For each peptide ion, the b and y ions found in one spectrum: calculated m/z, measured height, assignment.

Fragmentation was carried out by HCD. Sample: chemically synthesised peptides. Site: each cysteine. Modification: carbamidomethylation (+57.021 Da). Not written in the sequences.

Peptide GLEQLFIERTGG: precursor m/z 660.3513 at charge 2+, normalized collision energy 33
133.06 <0.010> (y2)
171.11 <0.290> (b2)
300.16 <0.110> (b3)
390.21 <0.230> (y4)
428.21 <0.080> (b4)
519.25 <0.390> (y5)
541.30 <0.060> (b5)
632.34 <0.570> (y6)
779.40 <1.000> (y7)
801.45 <0.020> (b7)
892.49 <0.490> (y8)
1020.55 <0.190> (y9)
1086.59 <0.060> (b9)
1149.59 <0.090> (y10)

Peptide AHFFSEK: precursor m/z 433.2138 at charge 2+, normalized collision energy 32
147.11 <0.460> (y1)
209.10 <1.000> (b2)
276.16 <0.100> (y2)
356.17 <0.350> (b3)
363.19 <0.410> (y3)
397.70 <0.430> (y6^2)
510.26 <0.270> (y4)
590.27 <0.020> (b5)
657.32 <0.660> (y5)
719.31 <0.010> (b6)
794.38 <0.040> (y6)

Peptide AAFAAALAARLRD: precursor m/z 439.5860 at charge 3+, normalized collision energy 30
143.08 <0.180> (b2)
290.15 <0.120> (b3)
351.21 <0.030> (y6^2)
361.19 <0.030> (b4)
403.23 <0.020> (y3)
407.75 <0.040> (y7^2)
443.27 <0.140> (y8^2)
478.79 <0.810> (y9^2)
514.31 <1.000> (b11^2)
587.84 <0.930> (y11^2)
623.36 <0.200> (y12^2)
701.41 <0.010> (y6)

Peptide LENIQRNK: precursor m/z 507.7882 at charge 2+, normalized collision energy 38
147.11 <0.560> (y1)
243.13 <0.450> (b2)
261.16 <0.100> (y2)
329.70 <0.060> (y5^2)
357.18 <0.170> (b3)
386.72 <0.120> (y6^2)
451.25 <0.100> (y7^2)
545.32 <0.590> (y4)
658.40 <0.360> (y5)
754.42 <0.070> (b6)
772.44 <1.000> (y6)
868.46 <0.060> (b7)
901.48 <0.480> (y7)

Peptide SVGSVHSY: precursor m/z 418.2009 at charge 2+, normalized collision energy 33
182.08 <0.137> (y1)
187.11 <0.534> (b2)
244.13 <0.055> (b3)
269.11 <0.110> (y2)
406.17 <1.000> (y3)
505.24 <0.082> (y4)
567.29 <0.014> (b6)
592.27 <0.068> (y5)
649.29 <0.932> (y6)
748.36 <0.027> (y7)

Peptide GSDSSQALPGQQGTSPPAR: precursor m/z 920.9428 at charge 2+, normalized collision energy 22
440.26 <0.130> (y4)
527.29 <0.030> (y5)
562.21 <0.030> (b6)
633.25 <0.080> (b7)
685.36 <0.040> (y7)
704.37 <0.010> (y14^2)
746.33 <0.410> (b8)
747.89 <0.010> (y15^2)
813.42 <0.030> (y8)
843.38 <0.010> (b9)
998.50 <0.020> (y10)
1028.46 <0.020> (b11)
1095.55 <1.000> (y11)
1156.52 <0.030> (b12)
1208.64 <0.110> (y12)
1279.68 <0.060> (y13)
1314.59 <0.020> (b14)
1401.62 <0.060> (b15)

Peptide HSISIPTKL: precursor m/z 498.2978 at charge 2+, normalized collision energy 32
132.10 <0.157> (y1)
225.10 <0.929> (b2)
260.20 <0.829> (y2)
318.18 <0.043> (b6^2)
338.18 <0.414> (b3)
361.24 <0.129> (y3)
425.21 <0.400> (b4)
432.75 <0.100> (b8^2)
458.30 <0.986> (y4)
538.30 <1.000> (b5)
571.38 <0.043> (y5)
658.41 <0.086> (y6)
736.40 <0.214> (b7)
771.50 <0.200> (y7)
858.53 <0.314> (y8)

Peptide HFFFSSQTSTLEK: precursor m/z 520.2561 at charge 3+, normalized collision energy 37
147.11 <0.340> (y1)
276.16 <0.280> (y2)
285.13 <1.000> (b2)
290.14 <0.050> (b4^2)
389.24 <0.220> (y3)
432.20 <0.820> (b3)
490.29 <0.200> (y4)
577.32 <0.320> (y5)
579.27 <0.420> (b4)
666.30 <0.130> (b5)
678.37 <0.470> (y6)
806.43 <0.110> (y7)
881.39 <0.030> (b7)
893.46 <0.030> (y8)

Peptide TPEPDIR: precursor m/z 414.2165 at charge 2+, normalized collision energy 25
175.12 <0.070> (y1)
199.11 <0.270> (b2)
250.65 <0.030> (y4^2)
288.20 <0.190> (y2)
328.15 <0.140> (b3)
363.69 <1.000> (y6^2)
403.23 <0.050> (y3)
500.28 <0.820> (y4)
540.23 <0.040> (b5)
629.33 <0.350> (y5)
726.38 <0.120> (y6)

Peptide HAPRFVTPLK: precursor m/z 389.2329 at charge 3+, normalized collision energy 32
147.11 <0.520> (y1)
209.10 <0.570> (b2)
231.63 <0.080> (b4^2)
260.20 <0.050> (y2)
305.17 <0.070> (b5^2)
354.70 <0.310> (b6^2)
357.25 <0.060> (y3)
405.22 <1.000> (b7^2)
453.75 <0.100> (b8^2)
458.30 <0.030> (y4)
462.26 <0.030> (b4)
479.30 <0.060> (y8^2)
510.29 <0.040> (b9^2)
514.82 <0.050> (y9^2)
609.33 <0.020> (b5)
708.39 <0.050> (b6)
809.44 <0.100> (b7)

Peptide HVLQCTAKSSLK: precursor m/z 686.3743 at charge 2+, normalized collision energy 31
147.11 <0.230> (y1)
237.13 <0.960> (b2)
260.20 <0.050> (y2)
347.23 <0.060> (y3)
350.22 <0.110> (b3)
434.26 <0.120> (y4)
478.28 <0.090> (b4)
511.77 <0.030> (y9^2)
562.36 <0.050> (y5)
568.31 <0.070> (y10^2)
613.32 <0.120> (b11^2)
617.84 <0.120> (y11^2)
633.39 <0.030> (y6)
638.31 <0.020> (b5)
734.44 <0.080> (y7)
739.36 <0.030> (b6)
810.39 <0.080> (b7)
894.47 <0.180> (y8)
938.49 <0.080> (b8)
1022.53 <0.180> (y9)
1135.61 <1.000> (y10)
1234.68 <0.140> (y11)

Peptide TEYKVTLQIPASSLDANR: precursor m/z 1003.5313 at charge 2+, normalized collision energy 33
175.12 <0.040> (y1)
231.10 <0.210> (b2)
289.16 <0.020> (y2)
360.20 <0.220> (y3)
394.16 <0.120> (b3)
475.23 <0.030> (y4)
522.26 <0.080> (b4)
588.31 <0.010> (y5)
621.32 <0.240> (b5)
675.34 <0.020> (y6)
722.37 <0.090> (b6)
762.37 <0.040> (y7)
806.95 <0.050> (y15^2)
833.41 <0.030> (y8)
835.46 <0.070> (b7)
888.49 <0.040> (y16^2)
930.46 <1.000> (y9)
963.51 <0.060> (b8)
1043.55 <0.280> (y10)
1076.60 <0.060> (b9)
1171.61 <0.260> (y11)
1284.69 <0.190> (y12)
1385.74 <0.390> (y13)
1484.81 <0.150> (y14)